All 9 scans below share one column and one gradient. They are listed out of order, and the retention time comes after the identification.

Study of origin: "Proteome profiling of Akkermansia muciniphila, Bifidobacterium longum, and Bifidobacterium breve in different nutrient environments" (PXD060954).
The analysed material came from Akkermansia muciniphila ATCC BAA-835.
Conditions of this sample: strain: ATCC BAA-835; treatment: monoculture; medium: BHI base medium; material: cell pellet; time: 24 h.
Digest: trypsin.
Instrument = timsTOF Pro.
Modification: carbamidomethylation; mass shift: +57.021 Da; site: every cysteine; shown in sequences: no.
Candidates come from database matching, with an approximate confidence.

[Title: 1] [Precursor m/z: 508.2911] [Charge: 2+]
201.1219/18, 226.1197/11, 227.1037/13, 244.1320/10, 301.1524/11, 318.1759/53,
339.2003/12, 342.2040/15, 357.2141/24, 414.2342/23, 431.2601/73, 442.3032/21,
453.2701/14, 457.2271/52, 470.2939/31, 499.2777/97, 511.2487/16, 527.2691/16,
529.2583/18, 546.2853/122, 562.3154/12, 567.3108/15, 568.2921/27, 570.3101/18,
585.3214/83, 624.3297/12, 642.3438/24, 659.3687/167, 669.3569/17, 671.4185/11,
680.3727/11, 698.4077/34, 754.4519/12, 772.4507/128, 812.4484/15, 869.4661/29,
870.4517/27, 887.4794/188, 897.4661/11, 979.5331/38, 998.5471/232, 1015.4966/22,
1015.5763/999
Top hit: KDLLDINGK
How sure: 0.99
Assignments: 318.1759 [y3] | 431.2601 [y4] | 546.2853 [y5] | 659.3687 [y6] | 772.4507 [y7] | 887.4794 [y8] | 244.1320 [b2] | 357.2141 [b3] | 470.2939 [b4] | 585.3214 [b5] | 698.4077 [b6] | 812.4484 [b7] | 869.4661 [b8] | 301.1524 [y3-NH3] | 414.2342 [y4-NH3] | 529.2583 [y5-NH3] | 642.3438 [y6-NH3] | 754.4519 [y7-H2O] | 870.4517 [y8-NH3] | 226.1197 [b2-H2O] | 227.1037 [b2-NH3] | 339.2003 [b3-H2O] | 453.2701 [b4-NH3] | 567.3108 [b5-H2O] | 568.2921 [b5-NH3] | 442.3032 [a4] | 1015.5763 [precursor] | 457.2271 [int(DLLD)]
RT: 13.4 min

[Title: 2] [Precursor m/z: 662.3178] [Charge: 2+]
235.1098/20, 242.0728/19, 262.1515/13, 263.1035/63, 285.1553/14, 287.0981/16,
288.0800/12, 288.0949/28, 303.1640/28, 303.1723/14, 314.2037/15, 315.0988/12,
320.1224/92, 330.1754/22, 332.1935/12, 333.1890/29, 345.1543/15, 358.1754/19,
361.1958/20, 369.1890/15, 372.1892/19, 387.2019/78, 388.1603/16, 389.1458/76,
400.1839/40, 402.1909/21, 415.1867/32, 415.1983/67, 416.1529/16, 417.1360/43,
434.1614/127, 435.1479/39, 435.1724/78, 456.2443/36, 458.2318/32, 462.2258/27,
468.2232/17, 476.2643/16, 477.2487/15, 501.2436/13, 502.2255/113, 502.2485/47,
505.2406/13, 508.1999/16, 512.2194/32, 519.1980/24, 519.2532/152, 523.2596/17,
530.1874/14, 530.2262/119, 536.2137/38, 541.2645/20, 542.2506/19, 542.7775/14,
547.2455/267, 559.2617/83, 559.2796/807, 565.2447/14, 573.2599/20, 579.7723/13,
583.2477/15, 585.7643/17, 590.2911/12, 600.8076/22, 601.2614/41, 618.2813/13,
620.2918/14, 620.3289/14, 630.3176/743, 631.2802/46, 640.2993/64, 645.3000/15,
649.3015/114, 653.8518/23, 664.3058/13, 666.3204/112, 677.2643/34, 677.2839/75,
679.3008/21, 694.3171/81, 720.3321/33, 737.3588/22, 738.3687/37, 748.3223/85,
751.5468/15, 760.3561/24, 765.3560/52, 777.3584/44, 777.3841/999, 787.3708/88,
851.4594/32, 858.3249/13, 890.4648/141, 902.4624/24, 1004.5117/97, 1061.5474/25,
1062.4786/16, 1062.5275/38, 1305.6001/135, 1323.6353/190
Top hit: FDGNLFAPEASR
How sure: 0.99
Assignments: 262.1515 [y2] | 333.1890 [y3] | 462.2258 [y4] | 559.2796 [y5] | 630.3176 [y6] | 777.3841 [y7] | 890.4648 [y8] | 1004.5117 [y9] | 1061.5474 [y10] | 263.1035 [b2] | 320.1224 [b3] | 434.1614 [b4] | 547.2455 [b5] | 694.3171 [b6] | 765.3560 [b7] | 1062.4786 [b10] | 541.2645 [y5-H2O] | 542.2506 [y5-NH3] | 760.3561 [y7-NH3] | 579.7723 [y11-H2O++] | 416.1529 [b4-H2O] | 417.1360 [b4-NH3] | 530.2262 [b5-NH3] | 677.2839 [b6-NH3] | 748.3223 [b7-NH3] | 235.1098 [a2] | 519.2532 [a5] | 666.3204 [a6] | 737.3588 [a7] | 285.1553 [int(GNL)] | 287.0981 [int(DGN)] | 332.1935 [int(LFA)] | 400.1839 [int(DGNL)]
RT: 17.6 min

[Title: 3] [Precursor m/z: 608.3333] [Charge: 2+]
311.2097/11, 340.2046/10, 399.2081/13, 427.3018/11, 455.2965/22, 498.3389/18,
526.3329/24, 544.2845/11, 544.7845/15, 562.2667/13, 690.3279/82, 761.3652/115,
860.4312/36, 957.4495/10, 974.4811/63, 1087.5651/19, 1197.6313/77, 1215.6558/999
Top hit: KLNVAGAYHSR
How sure: 0.99
Assignments: 399.2081 [y3] | 562.2667 [y4] | 690.3279 [y6] | 761.3652 [y7] | 860.4312 [y8] | 974.4811 [y9] | 1087.5651 [y10] | 544.2845 [y10++] | 455.2965 [b4] | 526.3329 [b5] | 957.4495 [y9-NH3] | 427.3018 [a4] | 498.3389 [a5] | 1215.6558 [precursor]
RT: 8.1 min

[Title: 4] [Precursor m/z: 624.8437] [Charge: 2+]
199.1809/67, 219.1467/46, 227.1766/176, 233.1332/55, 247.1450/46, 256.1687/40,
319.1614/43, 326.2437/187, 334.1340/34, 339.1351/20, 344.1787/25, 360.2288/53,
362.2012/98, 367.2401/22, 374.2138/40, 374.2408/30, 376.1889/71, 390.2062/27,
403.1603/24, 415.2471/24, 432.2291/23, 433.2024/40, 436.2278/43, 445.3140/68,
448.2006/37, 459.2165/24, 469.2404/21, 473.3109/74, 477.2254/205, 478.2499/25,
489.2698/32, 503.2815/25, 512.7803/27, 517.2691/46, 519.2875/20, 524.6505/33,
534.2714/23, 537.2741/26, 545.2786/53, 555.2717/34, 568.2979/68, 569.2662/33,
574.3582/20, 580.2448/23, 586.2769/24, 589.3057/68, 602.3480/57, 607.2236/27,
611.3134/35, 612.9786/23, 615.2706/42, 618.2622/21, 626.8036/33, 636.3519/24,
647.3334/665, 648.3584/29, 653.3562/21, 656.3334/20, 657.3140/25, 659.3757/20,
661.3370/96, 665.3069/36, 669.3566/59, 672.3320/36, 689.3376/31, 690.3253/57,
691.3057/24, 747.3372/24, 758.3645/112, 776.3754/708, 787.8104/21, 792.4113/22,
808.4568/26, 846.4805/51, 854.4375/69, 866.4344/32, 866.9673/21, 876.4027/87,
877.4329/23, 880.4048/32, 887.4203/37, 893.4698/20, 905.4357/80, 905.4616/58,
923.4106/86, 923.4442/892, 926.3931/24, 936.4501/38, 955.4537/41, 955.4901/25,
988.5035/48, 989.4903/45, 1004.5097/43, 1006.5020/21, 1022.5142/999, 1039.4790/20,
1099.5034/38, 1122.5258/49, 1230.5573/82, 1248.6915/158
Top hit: LIVFEGIDGTGK
How sure: 0.99
Assignments: 362.2012 [y4] | 477.2254 [y5] | 647.3334 [y7] | 776.3754 [y8] | 923.4442 [y9] | 1022.5142 [y10] | 568.2979 [y11++] | 227.1766 [b2] | 326.2437 [b3] | 473.3109 [b4] | 602.3480 [b5] | 659.3757 [b6] | 459.2165 [y5-H2O] | 758.3645 [y8-H2O] | 905.4357 [y9-H2O] | 1004.5097 [y10-H2O] | 199.1809 [a2] | 445.3140 [a4] | 574.3582 [a5] | 219.1467 [int(VF-CO)] | 247.1450 [int(VF)] | 360.2288 [int(IVF)] | 489.2698 [int(IVFE)]
RT: 19.6 min

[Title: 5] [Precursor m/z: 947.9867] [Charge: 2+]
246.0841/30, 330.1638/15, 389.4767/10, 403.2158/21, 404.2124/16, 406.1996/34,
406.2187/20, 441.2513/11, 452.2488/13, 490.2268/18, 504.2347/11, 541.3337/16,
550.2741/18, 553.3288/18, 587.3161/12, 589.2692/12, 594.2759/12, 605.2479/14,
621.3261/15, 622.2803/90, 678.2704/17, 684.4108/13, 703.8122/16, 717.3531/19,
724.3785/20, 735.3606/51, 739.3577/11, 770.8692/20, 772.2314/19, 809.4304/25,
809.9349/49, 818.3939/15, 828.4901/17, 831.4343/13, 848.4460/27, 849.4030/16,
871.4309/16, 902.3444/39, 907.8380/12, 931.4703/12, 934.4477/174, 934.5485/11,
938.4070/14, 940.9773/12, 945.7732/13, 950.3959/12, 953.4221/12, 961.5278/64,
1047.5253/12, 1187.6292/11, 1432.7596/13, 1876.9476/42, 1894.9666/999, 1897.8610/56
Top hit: NYKDTILLPETGFPMR
How sure: 0.99
Assignments: 403.2158 [y3] | 550.2741 [y4] | 934.4477 [y8] | 1047.5253 [y9] | 809.4304 [y14++] | 406.1996 [b3] | 622.2803 [b5] | 735.3606 [b6] | 848.4460 [b7] | 961.5278 [b8] | 1187.6292 [b10] | 605.2479 [b5-NH3] | 717.3531 [b6-H2O] | 831.4343 [b7-NH3] | 1894.9666 [precursor] | 330.1638 [int(DTI)]
RT: 20.6 min

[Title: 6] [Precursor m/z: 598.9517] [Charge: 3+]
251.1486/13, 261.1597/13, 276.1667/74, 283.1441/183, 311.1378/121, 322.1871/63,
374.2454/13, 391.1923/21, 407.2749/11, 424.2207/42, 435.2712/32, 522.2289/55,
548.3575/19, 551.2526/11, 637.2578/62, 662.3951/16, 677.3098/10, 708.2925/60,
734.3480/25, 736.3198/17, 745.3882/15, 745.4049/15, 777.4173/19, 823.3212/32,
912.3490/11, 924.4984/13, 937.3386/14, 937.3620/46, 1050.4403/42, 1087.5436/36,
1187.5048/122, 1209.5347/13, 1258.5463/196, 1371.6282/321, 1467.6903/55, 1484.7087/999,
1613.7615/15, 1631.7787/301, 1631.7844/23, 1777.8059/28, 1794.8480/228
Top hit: YFILAHLNDADMDTR
How sure: 0.99
Assignments: 276.1667 [y2] | 391.1923 [y3] | 522.2289 [y4] | 637.2578 [y5] | 708.2925 [y6] | 823.3212 [y7] | 937.3620 [y8] | 1050.4403 [y9] | 1187.5048 [y10] | 1258.5463 [y11] | 1371.6282 [y12] | 1484.7087 [y13] | 1631.7844 [y14] | 311.1378 [b2] | 424.2207 [b3] | 745.4049 [b6] | 1087.5436 [b9] | 677.3098 [y12-H2O++] | 1467.6903 [y13-NH3] | 734.3480 [y13-NH3++] | 1613.7615 [y14-H2O] | 283.1441 [a2] | 1794.8480 [precursor] | 251.1486 [int(HL)] | 261.1597 [int(FI)] | 322.1871 [int(LAH)] | 435.2712 [int(ILAH)]
RT: 19.4 min

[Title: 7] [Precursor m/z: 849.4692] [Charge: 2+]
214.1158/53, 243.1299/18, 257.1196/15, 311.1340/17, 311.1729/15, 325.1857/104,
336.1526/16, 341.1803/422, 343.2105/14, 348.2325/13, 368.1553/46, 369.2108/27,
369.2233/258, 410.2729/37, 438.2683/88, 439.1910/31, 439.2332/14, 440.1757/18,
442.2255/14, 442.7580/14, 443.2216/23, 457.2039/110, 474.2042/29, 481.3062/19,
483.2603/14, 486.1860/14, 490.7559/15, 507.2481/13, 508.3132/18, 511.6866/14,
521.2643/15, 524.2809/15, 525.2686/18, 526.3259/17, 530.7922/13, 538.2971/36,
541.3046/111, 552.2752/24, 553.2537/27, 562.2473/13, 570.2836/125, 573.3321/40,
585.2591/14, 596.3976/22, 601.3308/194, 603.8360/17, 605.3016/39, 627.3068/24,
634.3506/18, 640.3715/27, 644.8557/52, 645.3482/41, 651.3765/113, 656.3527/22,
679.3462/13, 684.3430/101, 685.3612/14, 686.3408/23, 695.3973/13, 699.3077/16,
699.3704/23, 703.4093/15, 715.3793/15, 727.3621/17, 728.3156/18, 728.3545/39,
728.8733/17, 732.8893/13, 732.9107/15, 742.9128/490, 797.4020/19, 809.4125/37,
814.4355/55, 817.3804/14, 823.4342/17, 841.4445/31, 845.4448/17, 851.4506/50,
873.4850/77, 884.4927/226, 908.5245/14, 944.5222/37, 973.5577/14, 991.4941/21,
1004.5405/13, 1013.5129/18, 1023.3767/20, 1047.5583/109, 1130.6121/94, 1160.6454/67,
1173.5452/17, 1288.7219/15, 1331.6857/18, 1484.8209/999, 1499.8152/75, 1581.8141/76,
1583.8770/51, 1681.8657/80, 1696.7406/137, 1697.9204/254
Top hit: NVPVQIYPFVPTPAR
How sure: 0.99
Assignments: 343.2105 [y3] | 541.3046 [y5] | 640.3715 [y6] | 884.4927 [y8] | 442.7580 [y8++] | 1047.5583 [y9] | 524.2809 [y9++] | 1160.6454 [y10] | 1288.7219 [y11] | 644.8557 [y11++] | 1484.8209 [y13] | 742.9128 [y13++] | 1583.8770 [y14] | 214.1158 [b2] | 311.1729 [b3] | 538.2971 [b5] | 651.3765 [b6] | 814.4355 [b7] | 521.2643 [b5-NH3] | 634.3506 [b6-NH3] | 1697.9204 [precursor] | 325.1857 [int(PVQ)] | 438.2683 [int(PVQI)] | 601.3308 [int(PVQIY)]
Apparently also in the isolation window: EAQGAIGTVYDLLPPR, 2+, precursor 850.45. Ions: 369.2233 [y3] | 457.2039 [b5] | 570.2836 [b6] | 627.3068 [b7] | 728.3545 [b8] | 873.4850 [y7] | 1130.6121 [y10] | 1331.6857 [b13] | 1499.8152 [y14]
RT: 22.2 min

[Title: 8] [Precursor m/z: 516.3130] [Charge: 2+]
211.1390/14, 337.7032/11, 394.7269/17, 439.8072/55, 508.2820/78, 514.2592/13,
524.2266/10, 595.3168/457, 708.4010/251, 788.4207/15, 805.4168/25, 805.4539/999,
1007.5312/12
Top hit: LLPLSSFVR
How sure: 0.99
Assignments: 508.2820 [y4] | 595.3168 [y5] | 708.4010 [y6] | 805.4539 [y7] | 788.4207 [y7-NH3]
RT: 21.9 min

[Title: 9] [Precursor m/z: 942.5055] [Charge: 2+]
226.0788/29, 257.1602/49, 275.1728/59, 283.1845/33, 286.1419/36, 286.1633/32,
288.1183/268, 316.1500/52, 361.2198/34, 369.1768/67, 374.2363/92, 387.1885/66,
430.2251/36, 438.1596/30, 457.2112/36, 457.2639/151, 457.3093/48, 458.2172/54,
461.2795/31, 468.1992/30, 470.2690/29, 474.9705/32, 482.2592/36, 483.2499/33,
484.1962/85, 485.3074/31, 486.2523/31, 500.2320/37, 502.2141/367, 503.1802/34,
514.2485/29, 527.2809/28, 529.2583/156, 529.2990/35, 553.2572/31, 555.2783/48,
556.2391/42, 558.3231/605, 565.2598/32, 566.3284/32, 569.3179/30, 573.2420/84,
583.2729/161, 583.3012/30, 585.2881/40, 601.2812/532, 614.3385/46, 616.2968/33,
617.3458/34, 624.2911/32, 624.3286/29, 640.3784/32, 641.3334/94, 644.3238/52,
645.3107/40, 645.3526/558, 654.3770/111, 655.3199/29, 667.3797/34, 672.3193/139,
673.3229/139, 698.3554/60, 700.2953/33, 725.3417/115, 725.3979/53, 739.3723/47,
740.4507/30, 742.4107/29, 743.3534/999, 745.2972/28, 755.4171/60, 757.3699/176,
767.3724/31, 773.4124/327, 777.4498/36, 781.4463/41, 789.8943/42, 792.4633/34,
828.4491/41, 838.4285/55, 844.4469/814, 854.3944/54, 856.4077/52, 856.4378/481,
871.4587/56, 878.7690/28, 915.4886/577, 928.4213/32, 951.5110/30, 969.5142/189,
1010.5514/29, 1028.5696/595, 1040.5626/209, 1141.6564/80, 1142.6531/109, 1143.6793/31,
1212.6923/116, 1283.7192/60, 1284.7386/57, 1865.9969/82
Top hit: DVTADVAALLAAQSPSVQK
How sure: 0.99
Assignments: 275.1728 [y2] | 374.2363 [y3] | 558.3231 [y5] | 645.3526 [y6] | 773.4124 [y7] | 844.4469 [y8] | 915.4886 [y9] | 1028.5696 [y10] | 1141.6564 [y11] | 1212.6923 [y12] | 1283.7192 [y13] | 316.1500 [b3] | 387.1885 [b4] | 502.2141 [b5] | 601.2812 [b6] | 672.3193 [b7] | 743.3534 [b8] | 856.4378 [b9] | 969.5142 [b10] | 1040.5626 [b11] | 257.1602 [y2-H2O] | 1010.5514 [y10-H2O] | 369.1768 [b4-H2O] | 484.1962 [b5-H2O] | 583.2729 [b6-H2O] | 725.3417 [b8-H2O] | 838.4285 [b9-H2O] | 951.5110 [b10-H2O] | 644.3238 [a7] | 828.4491 [a9] | 288.1183 [int(TAD)] | 1142.6531 [y11 isotope]
RT: 23.1 min